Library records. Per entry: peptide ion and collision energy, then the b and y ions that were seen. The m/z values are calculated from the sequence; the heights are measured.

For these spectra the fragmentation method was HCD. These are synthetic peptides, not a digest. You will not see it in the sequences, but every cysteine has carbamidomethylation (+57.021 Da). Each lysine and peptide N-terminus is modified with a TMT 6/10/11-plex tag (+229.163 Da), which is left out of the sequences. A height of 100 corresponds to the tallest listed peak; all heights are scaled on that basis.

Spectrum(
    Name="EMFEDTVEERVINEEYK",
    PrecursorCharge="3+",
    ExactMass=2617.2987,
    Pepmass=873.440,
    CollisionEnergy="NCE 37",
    peak_list={
    359.213: (100, "b1+"),
    376.276: (74, "y1+"),
    490.253: (62, "b2+"),
    539.339: (70, "y2+"),
    637.322: (30, "b3+"),
    640.364: (39, "y8++"),
    668.382: (35, "y3+"),
    704.885: (94, "y9++"),
    748.350: (21, "b10++"),
    766.364: (35, "b4+"),
    769.407: (8, "y10++"),
    797.424: (24, "y4+"),
    797.885: (5, "b11++"),
    818.941: (6, "y11++"),
    854.427: (5, "b12++"),
    869.465: (92, "y12++"),
    881.391: (100, "b5+"),
    911.467: (47, "y5+"),
    926.978: (18, "y13++"),
    975.969: (8, "b14++"),
    982.439: (30, "b6+"),
    991.499: (11, "y14++"),
    1024.551: (29, "y6+"),
    1040.491: (14, "b15++"),
    1065.034: (14, "y15++"),
    1081.507: (20, "b7+"),
    1122.022: (6, "b16++"),
    1123.620: (18, "y7+"),
    1130.554: (20, "y16++"),
    1210.550: (26, "b8+"),
    1339.593: (5, "b9+")
}
)

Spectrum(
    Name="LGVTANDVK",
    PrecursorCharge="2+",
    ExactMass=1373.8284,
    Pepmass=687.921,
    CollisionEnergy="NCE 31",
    peak_list={
    343.254: (36, "b1+"),
    376.276: (28, "y1+"),
    400.276: (16, "b2+"),
    475.344: (100, "y2+"),
    499.344: (37, "b3+"),
    590.371: (9, "y3+"),
    600.392: (18, "b4+"),
    671.429: (12, "b5+"),
    704.414: (16, "y4+"),
    775.451: (18, "y5+"),
    785.472: (8, "b6+"),
    876.499: (41, "y6+"),
    900.499: (94, "b7+"),
    975.567: (7, "y7+"),
    999.567: (17, "b8+"),
    1032.589: (47, "y8+")
}
)

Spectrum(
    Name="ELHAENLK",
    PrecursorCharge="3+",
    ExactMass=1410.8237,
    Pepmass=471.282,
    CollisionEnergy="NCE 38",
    peak_list={
    305.182: (65, "b3++"),
    340.700: (12, "b4++"),
    359.213: (62, "b1+"),
    376.276: (55, "y1+"),
    405.221: (6, "b5++"),
    462.243: (4, "b6++"),
    472.297: (100, "b2+"),
    489.360: (20, "y2+"),
    603.403: (19, "y3+"),
    609.356: (13, "b3+"),
    680.393: (2, "b4+"),
    732.445: (8, "y4+"),
    803.482: (5, "y5+")
}
)

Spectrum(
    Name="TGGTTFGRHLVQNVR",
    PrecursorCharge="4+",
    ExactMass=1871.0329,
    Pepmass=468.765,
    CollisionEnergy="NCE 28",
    peak_list={
    175.119: (17, "y1+"),
    382.207: (17, "b9+++"),
    388.230: (28, "y3+"),
    409.235: (22, "y10+++"),
    419.902: (22, "b10+++"),
    442.918: (33, "y11+++"),
    445.261: (33, "b3+"),
    452.924: (11, "b11+++"),
    495.608: (6, "y13+++"),
    504.277: (11, "b8++"),
    516.289: (78, "y4+"),
    539.815: (78, "y9++"),
    546.308: (39, "b4+"),
    572.807: (83, "b9++"),
    613.349: (100, "y10++"),
    615.357: (28, "y5+"),
    629.349: (44, "b10++"),
    647.356: (22, "b5+"),
    663.873: (39, "y11++"),
    678.883: (11, "b11++")
}
)

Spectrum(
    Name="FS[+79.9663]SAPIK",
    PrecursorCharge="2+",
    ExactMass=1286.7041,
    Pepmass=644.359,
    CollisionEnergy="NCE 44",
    peak_list={
    376.276: (85, "y1+"),
    377.239: (35, "b1+"),
    489.360: (10, "y2+"),
    544.237: (2, "b2+"),
    586.413: (100, "y3+"),
    631.269: (1, "b3+"),
    657.450: (19, "y4+"),
    702.306: (3, "b4+"),
    744.482: (10, "y5+")
}
)

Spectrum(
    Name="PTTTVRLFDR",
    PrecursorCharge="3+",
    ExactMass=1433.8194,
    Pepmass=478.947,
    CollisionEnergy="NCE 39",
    peak_list={
    175.119: (100, "y1+"),
    290.146: (6, "y2+"),
    403.238: (4, "y6++"),
    428.271: (10, "b2+"),
    437.214: (14, "y3+"),
    443.271: (11, "b6++"),
    453.761: (2, "y7++"),
    499.813: (3, "b7++"),
    504.285: (2, "y8++"),
    529.318: (12, "b3+"),
    550.298: (19, "y4+"),
    554.809: (4, "y9++"),
    573.348: (4, "b8++"),
    630.366: (22, "b4+"),
    630.861: (31, "b9++"),
    729.434: (3, "b5+")
}
)

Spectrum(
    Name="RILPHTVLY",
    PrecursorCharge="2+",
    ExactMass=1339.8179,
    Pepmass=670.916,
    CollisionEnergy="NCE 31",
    peak_list={
    182.081: (4, "y1+"),
    295.165: (9, "y2+"),
    386.271: (4, "b1+"),
    423.779: (29, "b5++"),
    474.303: (73, "b6++"),
    523.837: (100, "b7++"),
    580.379: (73, "b8++"),
    612.439: (15, "b3+"),
    709.492: (2, "b4+"),
    729.393: (5, "y6+"),
    846.551: (12, "b5+"),
    947.599: (3, "b6+")
}
)

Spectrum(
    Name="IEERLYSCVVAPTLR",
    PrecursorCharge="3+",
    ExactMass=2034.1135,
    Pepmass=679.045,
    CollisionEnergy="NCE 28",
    peak_list={
    175.119: (91, "y1+"),
    343.254: (20, "b1+"),
    379.224: (32, "b4++"),
    435.766: (11, "b5++"),
    472.297: (65, "b2+"),
    486.303: (45, "y4+"),
    517.298: (9, "b6++"),
    557.341: (43, "y5+"),
    560.814: (12, "b7++"),
    601.339: (19, "b3+"),
    640.829: (28, "b8++"),
    656.409: (66, "y6+"),
    690.363: (53, "b9++"),
    717.898: (25, "y12++"),
    739.897: (69, "b10++"),
    755.477: (23, "y7+"),
    775.416: (100, "b11++"),
    782.419: (100, "y13++"),
    846.941: (32, "y14++"),
    874.466: (52, "b13++"),
    931.008: (30, "b14++")
}
)

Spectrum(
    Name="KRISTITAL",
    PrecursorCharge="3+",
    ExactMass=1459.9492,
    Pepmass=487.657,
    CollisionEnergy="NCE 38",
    peak_list={
    132.102: (72, "y1+"),
    203.139: (38, "y2+"),
    304.187: (2, "y3+"),
    372.268: (7, "b2++"),
    428.810: (2, "b3++"),
    472.326: (5, "b4++"),
    522.850: (65, "b5++"),
    579.392: (60, "b6++"),
    629.916: (100, "b7++"),
    665.435: (28, "b8++"),
    1044.693: (1, "b5+")
}
)

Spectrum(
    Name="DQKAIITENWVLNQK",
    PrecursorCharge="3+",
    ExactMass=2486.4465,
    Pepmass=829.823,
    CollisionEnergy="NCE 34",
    peak_list={
    345.197: (11, "b1+"),
    366.234: (1, "y4++"),
    376.276: (22, "y1+"),
    415.768: (5, "y5++"),
    451.279: (20, "b4++"),
    473.256: (2, "b2+"),
    504.334: (20, "y2+"),
    507.821: (49, "b5++"),
    564.363: (38, "b6++"),
    614.887: (20, "b7++"),
    618.377: (47, "y3+"),
    630.351: (1, "y8++"),
    679.408: (38, "b8++"),
    731.461: (63, "y4+"),
    736.430: (100, "b9++"),
    829.477: (75, "y12++"),
    830.514: (62, "b3+"),
    879.004: (25, "b11++"),
    901.551: (4, "b4+"),
    935.546: (6, "b12++"),
    992.567: (2, "b13++"),
    1014.635: (5, "b5+"),
    1016.609: (7, "y6+"),
    1056.596: (1, "b14++"),
    1072.136: (1, "y14++"),
    1127.719: (4, "b6+"),
    1130.652: (5, "y7+"),
    1228.767: (1, "b7+"),
    1259.695: (1, "y8+"),
    1360.742: (3, "y9+"),
    1471.852: (2, "b9+"),
    1473.826: (1, "y10+")
}
)

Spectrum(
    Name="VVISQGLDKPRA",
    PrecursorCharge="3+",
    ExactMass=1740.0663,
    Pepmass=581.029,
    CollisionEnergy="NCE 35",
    peak_list={
    246.156: (3, "y2+"),
    329.239: (20, "b1+"),
    343.209: (18, "y3+"),
    350.737: (100, "y4++"),
    408.250: (3, "y5++"),
    428.307: (26, "b2+"),
    493.303: (4, "y7++"),
    541.391: (18, "b3+"),
    600.849: (7, "y9++"),
    628.423: (9, "b4+"),
    657.391: (17, "y10++"),
    699.940: (29, "b9++"),
    706.925: (22, "y11++"),
    813.503: (11, "b6+"),
    815.494: (6, "y5+"),
    985.599: (5, "y7+"),
    1041.614: (21, "b8+"),
    1200.690: (7, "y9+")
}
)

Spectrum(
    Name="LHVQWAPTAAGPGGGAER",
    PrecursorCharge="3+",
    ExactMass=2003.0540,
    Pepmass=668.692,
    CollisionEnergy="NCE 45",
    peak_list={
    175.119: (33, "y1+"),
    240.660: (14, "b2++"),
    290.194: (7, "b3++"),
    304.162: (1, "y2+"),
    322.162: (4, "y7++"),
    343.254: (50, "b1+"),
    354.224: (23, "b4++"),
    375.199: (1, "y3+"),
    432.220: (3, "y4+"),
    447.263: (4, "b5++"),
    480.313: (100, "b2+"),
    482.782: (8, "b6++"),
    489.242: (6, "y5+"),
    546.263: (12, "y6+"),
    579.382: (45, "b3+"),
    643.316: (16, "y7+"),
    700.337: (19, "y8+"),
    707.440: (34, "b4+"),
    771.374: (15, "y9+"),
    842.411: (13, "y10+"),
    893.519: (5, "b5+"),
    943.459: (8, "y11+"),
    964.557: (2, "b6+"),
    1040.512: (17, "y12+"),
    1111.549: (2, "y13+")
}
)

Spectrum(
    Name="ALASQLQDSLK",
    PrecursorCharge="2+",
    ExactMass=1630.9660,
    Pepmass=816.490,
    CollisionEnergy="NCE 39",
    peak_list={
    301.207: (95, "b1+"),
    376.276: (73, "y1+"),
    414.291: (81, "b2+"),
    485.328: (63, "b3+"),
    489.360: (21, "y2+"),
    572.361: (37, "b4+"),
    576.392: (100, "y3+"),
    691.419: (30, "y4+"),
    700.419: (47, "b5+"),
    813.503: (29, "b6+"),
    819.477: (26, "y5+"),
    932.561: (27, "y6+"),
    941.562: (18, "b7+"),
    1056.589: (45, "b8+"),
    1060.620: (10, "y7+"),
    1143.621: (14, "b9+"),
    1147.652: (21, "y8+"),
    1218.689: (19, "y9+"),
    1256.705: (8, "b10+"),
    1331.773: (15, "y10+")
}
)

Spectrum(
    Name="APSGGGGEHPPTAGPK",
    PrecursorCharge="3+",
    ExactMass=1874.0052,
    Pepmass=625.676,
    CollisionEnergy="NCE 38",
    peak_list={
    237.168: (2, "y2++"),
    265.679: (2, "y3++"),
    301.207: (21, "b1+"),
    351.721: (2, "y5++"),
    376.276: (9, "y1+"),
    400.247: (25, "y6++"),
    448.774: (100, "y7++"),
    473.328: (22, "y2+"),
    485.292: (3, "b3+"),
    490.243: (24, "b9++"),
    517.303: (2, "y8++"),
    530.350: (27, "y3+"),
    538.770: (5, "b10++"),
    542.314: (2, "b4+"),
    599.335: (3, "b5+"),
    601.387: (23, "y4+"),
    637.820: (2, "b12++"),
    656.357: (3, "b6+"),
    673.339: (1, "b13++"),
    702.435: (18, "y5+"),
    713.378: (10, "b7+"),
    787.910: (5, "y15++"),
    799.488: (33, "y6+"),
    842.421: (55, "b8+"),
    896.540: (22, "y7+"),
    979.479: (21, "b9+")
}
)